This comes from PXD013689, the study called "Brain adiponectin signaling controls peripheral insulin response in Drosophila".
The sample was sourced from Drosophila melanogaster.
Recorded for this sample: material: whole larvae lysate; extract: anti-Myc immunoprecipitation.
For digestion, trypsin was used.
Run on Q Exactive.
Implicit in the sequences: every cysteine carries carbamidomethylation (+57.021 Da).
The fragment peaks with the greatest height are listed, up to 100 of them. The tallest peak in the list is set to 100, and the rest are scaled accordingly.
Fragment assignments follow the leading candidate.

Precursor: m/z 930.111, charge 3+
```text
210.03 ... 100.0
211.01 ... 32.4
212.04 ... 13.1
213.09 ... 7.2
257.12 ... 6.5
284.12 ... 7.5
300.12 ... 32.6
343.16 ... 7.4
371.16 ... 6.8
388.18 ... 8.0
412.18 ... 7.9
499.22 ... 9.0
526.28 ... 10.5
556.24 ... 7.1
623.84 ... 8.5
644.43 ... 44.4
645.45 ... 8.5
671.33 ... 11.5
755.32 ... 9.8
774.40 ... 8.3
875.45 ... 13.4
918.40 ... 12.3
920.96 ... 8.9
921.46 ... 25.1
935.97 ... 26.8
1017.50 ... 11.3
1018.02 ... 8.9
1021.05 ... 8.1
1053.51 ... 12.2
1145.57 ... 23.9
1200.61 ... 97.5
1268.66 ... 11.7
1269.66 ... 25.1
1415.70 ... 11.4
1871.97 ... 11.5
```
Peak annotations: 774.40 = y7, 875.45 = y8 +T, 1200.61 = y11 +PLD, 935.97 = y18²⁺, 1017.50 = y19²⁺ +Y, 1145.57 = y22²⁺ +GQA, 300.12 = b3 +SPD, 371.16 = b4 +A, 499.22 = b5 +Q, 556.24 = b6 +G, 755.32 = b8 +QA, 918.40 = b9 +Y, 343.16 = a4, 257.12 = internal-AQG, 284.12 = internal-PDA, 412.18 = internal-PDAQ
Shortlist: {"SPDAQGQAYPSAEASKPLDTPQTATEK": "high, 90%"}
Modifications: none | Calculated monoisotopic mass: 2787.3199 Da | Intensity explained: 44% | Cleavages seen: 9 of 26 | Source protein: Large ribosomal subunit protein mL43 (mRpL43, Q9W1L1) | Measured neutral mass: 2787.311 Da | Order taken from the database: S1-D3, Q7-A8, P10-K16, P17-D19, P21-K27